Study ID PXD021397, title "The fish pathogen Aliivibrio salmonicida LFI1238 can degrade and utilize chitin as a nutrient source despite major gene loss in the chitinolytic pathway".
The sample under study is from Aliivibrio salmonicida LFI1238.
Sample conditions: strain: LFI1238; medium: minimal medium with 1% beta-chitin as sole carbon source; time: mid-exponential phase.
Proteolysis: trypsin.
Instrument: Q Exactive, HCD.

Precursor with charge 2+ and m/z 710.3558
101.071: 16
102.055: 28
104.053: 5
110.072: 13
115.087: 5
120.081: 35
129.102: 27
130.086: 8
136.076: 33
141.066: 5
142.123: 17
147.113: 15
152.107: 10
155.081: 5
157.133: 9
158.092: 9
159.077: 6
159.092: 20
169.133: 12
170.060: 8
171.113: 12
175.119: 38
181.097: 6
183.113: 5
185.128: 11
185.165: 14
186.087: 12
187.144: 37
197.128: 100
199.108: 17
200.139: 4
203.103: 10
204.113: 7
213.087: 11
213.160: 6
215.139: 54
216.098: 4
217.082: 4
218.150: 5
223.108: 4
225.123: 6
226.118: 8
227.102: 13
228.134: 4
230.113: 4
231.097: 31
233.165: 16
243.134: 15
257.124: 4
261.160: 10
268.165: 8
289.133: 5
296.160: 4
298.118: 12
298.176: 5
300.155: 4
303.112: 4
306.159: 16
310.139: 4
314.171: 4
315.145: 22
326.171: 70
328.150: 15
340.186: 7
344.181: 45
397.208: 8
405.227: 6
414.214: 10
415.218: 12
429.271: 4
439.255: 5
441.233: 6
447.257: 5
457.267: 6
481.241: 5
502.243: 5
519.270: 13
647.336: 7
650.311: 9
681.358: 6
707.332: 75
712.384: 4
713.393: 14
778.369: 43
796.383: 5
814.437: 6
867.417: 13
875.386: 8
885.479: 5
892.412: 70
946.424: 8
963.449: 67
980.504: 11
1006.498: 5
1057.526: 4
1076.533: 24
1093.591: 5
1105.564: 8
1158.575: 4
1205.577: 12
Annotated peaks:
175.119  y1
306.159  y2
405.227  y3
519.270  y4
650.311  y5
707.332  y6
778.369  y7
892.412  y8
963.449  y9
1076.533  y10
1205.577  y11
215.139  b2
344.181  b3
457.267  b4
158.092  y1-NH3
289.133  y2-NH3
502.243  y4-NH3
875.386  y8-NH3
946.424  y9-NH3
197.128  b2-H2O
326.171  b3-H2O
439.255  b4-H2O
187.144  a2
429.271  a4
157.133  internal LA-CO
185.128  internal LA
186.087  internal AN
203.103  internal TE-CO
213.087  internal TE-H2O
225.123  internal EL-H2O
231.097  internal TE
243.134  internal EL
257.124  internal ANA
296.160  internal ELA-H2O
303.112  internal GMN
314.171  internal ELA
415.218  internal TELA
102.055  imm E
104.053  imm M
Assignment: LTELANAGMNVMR - almost certain
Mods: none
Molecular formula: C58H102N18O19S2
Mass error: -2.8 ppm
Matched intensity: 60%
Cleavages seen: 11 of 12
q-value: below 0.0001
From protein: Pyruvate kinase (pykF, B6EM22)
Protein positions: 20-32
Species: Aliivibrio salmonicida
Measured neutral mass: 1418.697 Da
Order taken from the database: L1-T2